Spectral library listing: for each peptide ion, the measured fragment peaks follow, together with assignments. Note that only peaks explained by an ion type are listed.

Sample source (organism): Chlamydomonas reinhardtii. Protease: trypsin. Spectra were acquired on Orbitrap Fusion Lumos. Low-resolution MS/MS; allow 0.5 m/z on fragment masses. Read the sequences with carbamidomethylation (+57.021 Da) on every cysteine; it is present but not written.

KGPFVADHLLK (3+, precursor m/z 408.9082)
<peaks>
mz 120.11 abund 62 = imm(F);
mz 129.15 abund 100 = y1-H2O+;
mz 147.10 abund 35 = y1+;
mz 169.12 abund 11 = b2-NH3+;
mz 255.72 abund 11 = y4++;
mz 260.26 abund 17 = y2+;
mz 373.21 abund 28 = y3+;
mz 413.23 abund 22 = b4-NH3+;
mz 426.70 abund 10 = b8++;
mz 430.33 abund 21 = b4+;
mz 510.33 abund 31 = y4+;
mz 511.30 abund 13 = y4+ isotope;
mz 529.33 abund 20 = b5+;
mz 625.33 abund 11 = y5+;
mz 696.44 abund 36 = y6+;
mz 697.48 abund 21 = y6+ isotope;
mz 715.53 abund 29 = b7+;
mz 795.53 abund 29 = y7+;
mz 796.52 abund 14 = y7+ isotope;
mz 852.48 abund 11 = b8+;
mz 942.64 abund 16 = y8+
</peaks>
Probability correct: 0.99

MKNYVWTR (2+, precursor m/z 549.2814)
<peaks>
mz 175.12 abund 14 = y1+;
mz 243.14 abund 6 = b2-NH3+;
mz 259.15 abund 6 = y2-NH3+;
mz 276.15 abund 5 = y2+;
mz 374.25 abund 8 = b3+;
mz 462.26 abund 12 = y3+;
mz 483.80 abund 4 = y7++;
mz 561.29 abund 24 = y4+;
mz 724.35 abund 30 = y5+;
mz 725.27 abund 16 = y5+ isotope;
mz 820.42 abund 3 = y6-H2O+;
mz 821.46 abund 15 = y6-NH3+;
mz 838.42 abund 100 = y6+;
mz 839.43 abund 44 = y6+ isotope;
mz 966.45 abund 9 = y7+;
mz 967.38 abund 4 = y7+ isotope
</peaks>
Probability correct: 0.99

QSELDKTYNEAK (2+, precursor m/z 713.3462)
<peaks>
mz 129.09 abund 100 = y1-H2O+;
mz 135.99 abund 16 = imm(Y);
mz 147.05 abund 50 = y1+;
mz 188.12 abund 14 = a2+;
mz 198.13 abund 18 = b2-H2O+;
mz 199.14 abund 25 = b2-NH3+;
mz 200.18 abund 25 = y2-H2O+;
mz 216.14 abund 23 = b2+;
mz 218.08 abund 69 = y2+;
mz 329.12 abund 33 = y3-H2O+;
mz 345.20 abund 22 = b3+;
mz 461.17 abund 41 = y4+;
mz 555.27 abund 47 = b5-H2O+;
mz 624.25 abund 38 = y5+;
mz 704.40 abund 85 = precursor-H2O++;
mz 707.34 abund 20 = y6-H2O+;
mz 725.38 abund 64 = y6+;
mz 785.42 abund 16 = b7-NH3+;
mz 853.54 abund 45 = y7+;
mz 854.45 abund 19 = y7+ isotope;
mz 968.54 abund 45 = y8+;
mz 969.56 abund 30 = y8+ isotope;
mz 1081.54 abund 30 = y9+;
mz 1082.58 abund 14 = y9+ isotope
</peaks>
Probability correct: 0.99

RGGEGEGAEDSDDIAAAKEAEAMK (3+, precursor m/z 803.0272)
<peaks>
mz 278.21 abund 10 = y2+;
mz 349.28 abund 8 = y3+;
mz 400.27 abund 13 = b4+;
mz 474.76 abund 6 = y9++;
mz 478.23 abund 5 = y4+;
mz 510.30 abund 14 = y10++;
mz 523.28 abund 5 = b11++;
mz 549.29 abund 16 = y5+;
mz 586.30 abund 24 = b6+;
mz 587.34 abund 6 = b6+ isotope;
mz 629.28 abund 6 = b13-H2O++;
mz 638.30 abund 9 = b13++;
mz 643.35 abund 23 = b7+;
mz 644.35 abund 8 = b7+ isotope;
mz 660.41 abund 10 = y6-H2O+;
mz 678.38 abund 21 = y6+;
mz 679.30 abund 7 = y6+ isotope;
mz 714.39 abund 38 = b8+;
mz 715.38 abund 13 = b8+ isotope;
mz 806.49 abund 14 = y7+;
mz 807.49 abund 9 = y7+ isotope;
mz 815.39 abund 8 = a9+;
mz 843.43 abund 31 = b9+;
mz 844.41 abund 14 = b9+ isotope;
mz 877.55 abund 23 = y8+;
mz 878.56 abund 11 = y8+ isotope;
mz 948.57 abund 27 = y9+;
mz 949.57 abund 16 = y9+ isotope;
mz 958.47 abund 33 = b10+;
mz 959.51 abund 16 = b10+ isotope;
mz 1019.61 abund 30 = y10+;
mz 1020.60 abund 19 = y10+ isotope;
mz 1160.54 abund 13 = b12+;
mz 1161.54 abund 8 = b12+ isotope;
mz 1257.60 abund 7 = b13-H2O+;
mz 1258.58 abund 7 = b13-NH3+;
mz 1275.58 abund 100 = b13+;
mz 1276.58 abund 60 = b13+ isotope;
mz 1388.69 abund 6 = b14+;
mz 1459.71 abund 7 = b15+;
mz 1530.77 abund 6 = b16+;
mz 1601.69 abund 5 = b17+;
mz 1602.70 abund 5 = b17+ isotope
</peaks>
Probability correct: 0.99

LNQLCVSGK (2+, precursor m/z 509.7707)
<peaks>
mz 129.16 abund 61 = y1-H2O+;
mz 147.10 abund 23 = y1+;
mz 186.13 abund 10 = y2-H2O+;
mz 187.14 abund 19 = y2-NH3+;
mz 204.17 abund 30 = y2+;
mz 211.14 abund 37 = b2-NH3+;
mz 228.14 abund 50 = b2+;
mz 274.18 abund 18 = y3-NH3+;
mz 291.19 abund 100 = y3+;
mz 339.11 abund 18 = b3-NH3+;
mz 356.17 abund 24 = b3+;
mz 390.29 abund 39 = y4+;
mz 469.30 abund 10 = b4+;
mz 550.26 abund 97 = y5+;
mz 663.36 abund 98 = y6+;
mz 664.34 abund 33 = y6+ isotope;
mz 773.43 abund 13 = y7-H2O+;
mz 774.44 abund 50 = y7-NH3+;
mz 775.40 abund 20 = y7-NH3+ isotope;
mz 791.44 abund 64 = y7+;
mz 792.40 abund 25 = y7+ isotope;
mz 905.50 abund 38 = y8+;
mz 906.45 abund 16 = y8+ isotope
</peaks>
Probability correct: 0.99